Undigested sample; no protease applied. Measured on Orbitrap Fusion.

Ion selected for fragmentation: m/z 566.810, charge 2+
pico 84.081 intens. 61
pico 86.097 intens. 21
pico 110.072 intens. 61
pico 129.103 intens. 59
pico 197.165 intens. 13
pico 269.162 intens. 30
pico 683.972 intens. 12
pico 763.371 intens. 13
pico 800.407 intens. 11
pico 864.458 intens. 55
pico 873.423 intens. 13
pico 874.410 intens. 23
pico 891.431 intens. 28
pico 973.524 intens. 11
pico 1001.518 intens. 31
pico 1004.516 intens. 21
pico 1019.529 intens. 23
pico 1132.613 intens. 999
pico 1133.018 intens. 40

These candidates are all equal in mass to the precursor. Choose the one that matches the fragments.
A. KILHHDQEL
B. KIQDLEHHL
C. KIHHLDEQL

The answer is KIQDLEHHL, option B. Per candidate, the matched b and y ions number 3 for A, 6 for B and 3 for C.

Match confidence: 0.99
Peak annotations: 84.081 -> Imm-K-NH3, 86.097 -> Imm-L/I, 110.072 -> Imm-H, 269.162 -> y2, 763.371 -> y6, 864.458 -> b7, 873.423 -> y7-H2O, 874.410 -> y7-NH3, 891.431 -> y7, 973.524 -> a8, 1001.518 -> b8, 1004.516 -> y8, 1132.613 -> precursor